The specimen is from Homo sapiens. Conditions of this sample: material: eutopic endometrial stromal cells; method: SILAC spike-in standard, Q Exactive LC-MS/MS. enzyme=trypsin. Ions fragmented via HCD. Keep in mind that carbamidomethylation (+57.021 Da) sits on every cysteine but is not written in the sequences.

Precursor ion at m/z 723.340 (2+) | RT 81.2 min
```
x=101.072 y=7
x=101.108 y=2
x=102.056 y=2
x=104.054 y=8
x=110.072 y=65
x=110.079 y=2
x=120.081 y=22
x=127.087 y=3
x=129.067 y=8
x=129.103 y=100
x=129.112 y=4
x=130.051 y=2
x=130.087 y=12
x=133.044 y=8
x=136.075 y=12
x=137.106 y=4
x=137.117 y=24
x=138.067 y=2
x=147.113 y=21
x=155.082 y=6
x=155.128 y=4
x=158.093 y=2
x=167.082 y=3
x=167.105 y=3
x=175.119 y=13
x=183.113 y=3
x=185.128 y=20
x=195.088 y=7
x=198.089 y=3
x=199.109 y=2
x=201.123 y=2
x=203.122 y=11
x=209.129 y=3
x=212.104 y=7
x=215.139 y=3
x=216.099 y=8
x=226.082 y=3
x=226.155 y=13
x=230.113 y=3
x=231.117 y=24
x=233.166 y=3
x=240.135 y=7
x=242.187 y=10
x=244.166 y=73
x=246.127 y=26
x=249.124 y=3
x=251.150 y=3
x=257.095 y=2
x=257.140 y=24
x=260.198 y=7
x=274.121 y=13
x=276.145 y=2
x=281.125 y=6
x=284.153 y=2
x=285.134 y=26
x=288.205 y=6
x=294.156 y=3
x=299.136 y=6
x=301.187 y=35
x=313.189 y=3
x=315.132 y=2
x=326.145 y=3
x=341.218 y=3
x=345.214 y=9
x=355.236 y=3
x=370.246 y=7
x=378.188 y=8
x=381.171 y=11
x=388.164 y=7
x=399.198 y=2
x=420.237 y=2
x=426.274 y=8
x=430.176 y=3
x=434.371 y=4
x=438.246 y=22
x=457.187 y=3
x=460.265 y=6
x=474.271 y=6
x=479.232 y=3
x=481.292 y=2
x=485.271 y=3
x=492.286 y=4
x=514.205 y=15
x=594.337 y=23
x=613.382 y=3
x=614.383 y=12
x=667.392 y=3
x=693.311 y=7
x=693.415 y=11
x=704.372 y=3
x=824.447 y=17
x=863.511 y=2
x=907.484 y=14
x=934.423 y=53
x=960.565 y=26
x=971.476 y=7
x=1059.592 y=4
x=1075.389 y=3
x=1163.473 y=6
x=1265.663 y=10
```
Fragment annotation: {"y1": 147.113, "y2": 244.166, "y3": 301.187, "y4": 438.246, "y6": 594.337, "y8": 824.447, "y9": 971.476, "b2": 129.067, "b3": 230.113, "y1-H2O": 129.103, "y1-NH3": 130.087, "y2-H2O": 226.155, "y4-H2O": 420.237, "y9-CH4SO": 907.484, "b3-H2O": 212.104, "b4-H2O": 326.145, "b5-H2O": 457.187, "a2": 101.072, "internal-GVH": 294.156, "Imm-K": 101.108, "Imm-M": 104.054, "Imm-H": 110.072}
Proposed peptide: AGTNMM(+15.99)MVGVHGPK
Probability: 0.98
Runners-up: -
Mods: oxidation on M6
Bond coverage: 9 of 13
Protein: Filamin-C (FLNC, Q14315)
Residues: 2663-2676
Protein's organism: Homo sapiens
Precursor neutral mass: 1444.665 Da